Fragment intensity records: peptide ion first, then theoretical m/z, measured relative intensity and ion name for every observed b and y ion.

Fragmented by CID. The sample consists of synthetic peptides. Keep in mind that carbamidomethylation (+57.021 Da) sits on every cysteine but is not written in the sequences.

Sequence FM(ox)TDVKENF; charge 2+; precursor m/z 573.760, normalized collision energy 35
[166.086] 1 y(1)
[280.129] 4 y(2)
[295.111] 41 b(2)
[396.159] 7 b(3)
[409.172] 3 y(3)
[491.221] 43 b(8)^2
[500.226] 12 y(8)^2
[511.186] 14 b(4)
[537.267] 22 y(4)
[610.254] 26 b(5)
[636.335] 20 y(5)
[738.349] 3 b(6)
[751.362] 17 y(6)
[852.410] 100 y(7)
[867.392] 9 b(7)
[981.435] 9 b(8)
[999.445] 3 y(8)

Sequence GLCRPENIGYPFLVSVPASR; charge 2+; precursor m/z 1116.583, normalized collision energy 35
[331.143] 1 b(3)
[430.241] 37 y(4)
[487.245] 27 b(4)
[529.309] 10 y(5)
[580.779] 2 b(10)^2
[584.297] 5 b(5)
[616.341] 25 y(6)
[618.343] 2 y(11)^2
[629.306] 3 b(11)^2
[646.854] 1 y(12)^2
[703.396] 6 y(13)^2
[713.340] 59 b(6)
[715.410] 21 y(7)
[759.382] 2 b(13)^2
[760.417] 2 y(14)^2
[808.916] 1 b(14)^2
[827.383] 20 b(7)
[828.494] 17 y(8)
[873.465] 3 y(16)^2
[901.967] 2 b(16)^2
[940.467] 12 b(8)
[951.515] 18 y(17)^2
[975.562] 7 y(9)
[986.011] 2 b(18)^2
[997.488] 14 b(9)
[1029.527] 2 b(19)^2
[1031.531] 16 y(18)^2
[1072.615] 100 y(10)
[1088.073] 5 y(19)^2
[1160.552] 50 b(10)
[1235.678] 21 y(11)
[1257.604] 3 b(11)
[1292.700] 67 y(12)
[1404.673] 10 b(12)
[1405.784] 30 y(13)
[1517.757] 12 b(13)
[1519.827] 67 y(14)
[1616.825] 18 b(14)
[1648.869] 2 y(15)
[1703.857] 9 b(15)
[1745.922] 65 y(16)
[1802.926] 33 b(16)
[1971.016] 2 b(18)

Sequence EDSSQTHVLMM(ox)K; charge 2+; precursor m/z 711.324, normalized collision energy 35
[294.148] 6 y(2)
[425.189] 10 y(3)
[502.257] 2 y(8)^2
[538.273] 16 y(4)
[545.773] 6 y(9)^2
[547.199] 1 b(5)
[564.753] 3 b(10)^2
[589.289] 100 y(10)^2
[637.341] 10 y(5)
[638.271] 5 b(11)^2
[646.802] 9 y(11)^2
[648.247] 2 b(6)
[774.400] 11 y(6)
[785.306] 5 b(7)
[875.448] 13 y(7)
[884.374] 13 b(8)
[997.458] 14 b(9)
[1003.506] 3 y(8)
[1090.538] 2 y(9)
[1128.499] 9 b(10)
[1275.534] 6 b(11)

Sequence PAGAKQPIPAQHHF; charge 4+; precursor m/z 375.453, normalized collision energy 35
[166.086] 10 y(1)
[169.097] 9 b(2)
[213.129] 8 b(5)^2
[220.606] 2 y(3)^2
[226.119] 9 b(3)
[246.122] 19 y(6)^3
[277.158] 17 b(6)^2
[284.635] 36 y(4)^2
[297.156] 43 b(4)
[303.145] 28 y(2)
[316.168] 31 y(8)^3
[320.154] 25 y(5)^2
[325.685] 9 b(7)^2
[358.854] 9 y(9)^3
[368.680] 49 y(6)^2
[382.227] 34 b(8)^2
[399.556] 2 b(12)^3
[401.552] 3 y(10)^3
[425.251] 87 b(5)
[430.753] 24 b(9)^2
[440.204] 26 y(3)
[444.239] 29 y(12)^3
[445.242] 16 b(13)^3
[466.272] 19 b(10)^2
[467.918] 19 y(13)^3
[473.748] 100 y(8)^2
[530.301] 4 b(11)^2
[537.778] 2 y(9)^2
[553.309] 7 b(6)
[568.263] 9 y(4)
[598.830] 9 b(12)^2
[639.300] 3 y(5)
[650.362] 1 b(7)
[736.353] 82 y(6)
[763.446] 3 b(8)

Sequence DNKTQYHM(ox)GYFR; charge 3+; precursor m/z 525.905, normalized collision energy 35
[175.119] 2 y(1)
[230.077] 5 b(2)
[322.187] 2 y(2)
[358.172] 2 b(3)
[413.687] 15 y(6)^2
[444.204] 20 b(7)^2
[459.220] 2 b(4)
[485.251] 10 y(3)
[495.219] 22 y(7)^2
[517.722] 17 b(8)^2
[542.272] 20 y(4)
[559.248] 7 y(8)^2
[587.278] 5 b(5)
[609.772] 100 y(9)^2
[673.819] 27 y(10)^2
[689.308] 20 y(5)
[750.342] 5 b(6)
[826.366] 2 y(6)

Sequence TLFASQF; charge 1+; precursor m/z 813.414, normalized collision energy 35
[294.145] 8 y(2)
[362.207] 13 b(3)
[381.177] 15 y(3)
[433.245] 25 b(4)
[452.214] 15 y(4)
[520.277] 24 b(5)
[599.282] 61 y(5)
[648.335] 100 b(6)

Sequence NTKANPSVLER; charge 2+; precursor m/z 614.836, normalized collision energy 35
[175.119] 2 y(1)
[216.098] 5 b(2)
[265.140] 2 b(5)^2
[304.162] 2 y(2)
[344.193] 4 b(3)
[415.230] 17 b(4)
[417.246] 9 y(3)
[463.259] 1 b(9)^2
[507.291] 95 y(9)^2
[516.314] 8 y(4)
[529.273] 26 b(5)
[557.814] 28 y(10)^2
[603.346] 10 y(5)
[626.326] 3 b(6)
[700.399] 82 y(6)
[713.358] 2 b(7)
[812.426] 4 b(8)
[814.442] 69 y(7)
[885.479] 100 y(8)
[925.510] 2 b(9)
[1013.574] 14 y(9)
[1054.553] 5 b(10)

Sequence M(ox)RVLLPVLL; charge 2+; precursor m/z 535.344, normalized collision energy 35
[245.186] 10 y(2)
[363.720] 2 b(6)^2
[413.254] 9 b(7)^2
[441.307] 25 y(4)
[469.796] 100 b(8)^2
[516.296] 3 b(4)
[554.391] 3 y(5)
[629.380] 30 b(5)
[825.502] 25 b(7)
[938.586] 3 b(8)

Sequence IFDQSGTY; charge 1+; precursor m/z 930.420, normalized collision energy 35
[340.150] 1 y(3)
[376.187] 9 b(3)
[427.182] 6 y(4)
[504.245] 30 b(4)
[555.241] 18 y(5)
[591.277] 36 b(5)
[648.299] 27 b(6)
[670.268] 31 y(6)
[749.346] 100 b(7)
[817.336] 5 y(7)

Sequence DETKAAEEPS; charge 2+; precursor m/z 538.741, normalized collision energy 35
[203.103] 62 y(2)
[245.077] 12 b(2)
[332.145] 26 y(3)
[346.124] 7 b(3)
[416.706] 19 y(8)^2
[437.693] 22 b(8)^2
[461.188] 17 y(4)
[474.219] 10 b(4)
[481.227] 5 y(9)^2
[486.219] 52 b(9)^2
[532.225] 5 y(5)
[545.257] 2 b(5)
[603.262] 10 y(6)
[616.294] 31 b(6)
[731.357] 7 y(7)
[745.336] 48 b(7)
[832.405] 22 y(8)
[874.379] 100 b(8)